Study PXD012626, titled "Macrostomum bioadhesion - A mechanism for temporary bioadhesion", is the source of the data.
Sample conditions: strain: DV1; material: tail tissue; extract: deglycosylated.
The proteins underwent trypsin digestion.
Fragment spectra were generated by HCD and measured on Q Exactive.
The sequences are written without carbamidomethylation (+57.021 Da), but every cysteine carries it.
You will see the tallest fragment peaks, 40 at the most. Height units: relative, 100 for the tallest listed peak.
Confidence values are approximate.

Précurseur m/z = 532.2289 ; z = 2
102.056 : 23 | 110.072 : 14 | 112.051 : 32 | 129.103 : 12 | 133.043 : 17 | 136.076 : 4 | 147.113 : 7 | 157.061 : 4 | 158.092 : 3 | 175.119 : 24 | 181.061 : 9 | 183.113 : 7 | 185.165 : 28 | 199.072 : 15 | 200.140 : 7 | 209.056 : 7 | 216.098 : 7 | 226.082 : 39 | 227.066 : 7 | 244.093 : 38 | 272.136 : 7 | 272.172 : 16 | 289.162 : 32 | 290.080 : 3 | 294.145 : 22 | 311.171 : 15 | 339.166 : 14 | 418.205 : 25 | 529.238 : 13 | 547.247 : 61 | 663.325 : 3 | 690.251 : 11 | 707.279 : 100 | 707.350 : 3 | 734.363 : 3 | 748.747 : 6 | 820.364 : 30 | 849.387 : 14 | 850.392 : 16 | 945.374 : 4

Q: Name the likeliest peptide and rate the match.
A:
  ENICEENR - 99%

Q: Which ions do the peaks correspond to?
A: 707.279: y5; 547.247: y4; 226.082: b2-H2O; 244.093: b2; 289.162: y2; 820.364: y6; 418.205: y3; 175.119: y1; 102.056: a1; 133.043: imm. C(cam); 339.166: b3-H2O; 529.238: y4-H2O; 690.251: y5-NH3; 272.136: y2-NH3; 216.098: a2; 227.066: b2-NH3; 290.080: CE internal; 158.092: y1-NH3

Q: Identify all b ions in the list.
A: b2.